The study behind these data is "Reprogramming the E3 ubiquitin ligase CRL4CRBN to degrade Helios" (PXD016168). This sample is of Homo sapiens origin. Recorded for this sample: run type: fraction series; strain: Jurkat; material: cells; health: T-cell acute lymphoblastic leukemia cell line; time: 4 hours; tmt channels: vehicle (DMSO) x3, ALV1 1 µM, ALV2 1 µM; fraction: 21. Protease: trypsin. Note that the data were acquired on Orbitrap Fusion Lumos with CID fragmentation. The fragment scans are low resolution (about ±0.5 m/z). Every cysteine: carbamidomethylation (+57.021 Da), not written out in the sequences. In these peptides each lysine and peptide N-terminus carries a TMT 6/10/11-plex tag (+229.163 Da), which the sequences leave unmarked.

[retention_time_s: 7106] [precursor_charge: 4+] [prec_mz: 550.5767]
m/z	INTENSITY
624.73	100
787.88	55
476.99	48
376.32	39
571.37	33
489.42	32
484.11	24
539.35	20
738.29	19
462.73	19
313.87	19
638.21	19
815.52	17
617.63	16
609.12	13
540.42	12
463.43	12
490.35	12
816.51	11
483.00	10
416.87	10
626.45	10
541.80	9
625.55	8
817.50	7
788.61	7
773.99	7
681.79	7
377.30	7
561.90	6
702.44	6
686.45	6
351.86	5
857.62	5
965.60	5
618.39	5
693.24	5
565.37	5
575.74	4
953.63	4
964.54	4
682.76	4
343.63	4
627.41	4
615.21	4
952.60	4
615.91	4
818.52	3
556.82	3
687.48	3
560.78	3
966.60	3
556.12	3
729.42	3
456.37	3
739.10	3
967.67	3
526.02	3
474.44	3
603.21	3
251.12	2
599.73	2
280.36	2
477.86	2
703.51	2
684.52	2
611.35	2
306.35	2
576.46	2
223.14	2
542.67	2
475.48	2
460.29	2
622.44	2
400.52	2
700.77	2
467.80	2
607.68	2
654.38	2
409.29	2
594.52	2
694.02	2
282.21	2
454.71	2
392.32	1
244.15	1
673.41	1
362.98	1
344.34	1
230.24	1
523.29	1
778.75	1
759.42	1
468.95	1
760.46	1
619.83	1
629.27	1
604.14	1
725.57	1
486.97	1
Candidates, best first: {"LAQCLHPALPSGVHLK": "almost certain, 99%"}
Mods: only the fixed ones | Calculated monoisotopic mass: 2198.2764 Da | Explained intensity: 61% | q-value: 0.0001 | From protein: Protein DOP1B (DOP1B, Q9Y3R5) | Protein positions: 67-82 | Observed mass: 2198.278 Da
Fragment annotation:
ion	m/z
y1	376.32
y2	489.42
y3	626.45
y3(2+)	313.87
y7(2+)	484.11
y10(2+)	624.73
y10(3+)	416.87
y11(3+)	462.73
b4	702.44
b5	815.52
b6	952.60
b6(2+)	476.99
b9(2+)	617.63
b12(2+)	738.29
b13(2+)	787.88
b14(3+)	571.37
y1 M+1	377.30
y2 M+1	490.35
y3 M+1	627.41
b4 M+1	703.51
b5 M+1	816.51